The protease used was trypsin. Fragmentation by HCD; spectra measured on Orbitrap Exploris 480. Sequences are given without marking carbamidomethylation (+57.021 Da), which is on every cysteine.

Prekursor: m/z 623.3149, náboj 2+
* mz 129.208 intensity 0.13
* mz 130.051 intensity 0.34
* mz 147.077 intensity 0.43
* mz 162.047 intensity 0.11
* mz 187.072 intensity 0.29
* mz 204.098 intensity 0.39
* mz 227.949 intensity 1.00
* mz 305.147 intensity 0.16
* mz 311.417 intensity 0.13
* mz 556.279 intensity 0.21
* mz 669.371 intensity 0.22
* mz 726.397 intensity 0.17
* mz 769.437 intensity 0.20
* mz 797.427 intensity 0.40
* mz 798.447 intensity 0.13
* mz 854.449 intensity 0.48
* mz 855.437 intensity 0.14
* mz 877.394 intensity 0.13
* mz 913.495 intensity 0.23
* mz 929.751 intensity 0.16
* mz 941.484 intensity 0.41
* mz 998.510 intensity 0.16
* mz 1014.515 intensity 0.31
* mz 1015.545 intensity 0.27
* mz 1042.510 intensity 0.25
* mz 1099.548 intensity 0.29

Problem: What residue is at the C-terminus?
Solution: Glutamine, i.e. Q.

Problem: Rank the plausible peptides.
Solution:
1. AQRAELGAGSTGQ 0.99

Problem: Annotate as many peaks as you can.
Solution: 147.077 -> y1, 204.098 -> y2, 305.147 -> y3, 556.279 -> b5, 669.371 -> b6, 726.397 -> b7, 797.427 -> b8, 854.449 -> b9, 941.484 -> b10, 1099.548 -> b12, 130.051 -> y1-NH3, 187.072 -> y2-NH3, 769.437 -> a8

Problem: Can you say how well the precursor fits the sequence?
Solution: Calculated m/z: 623.3127; error: +3.5 ppm.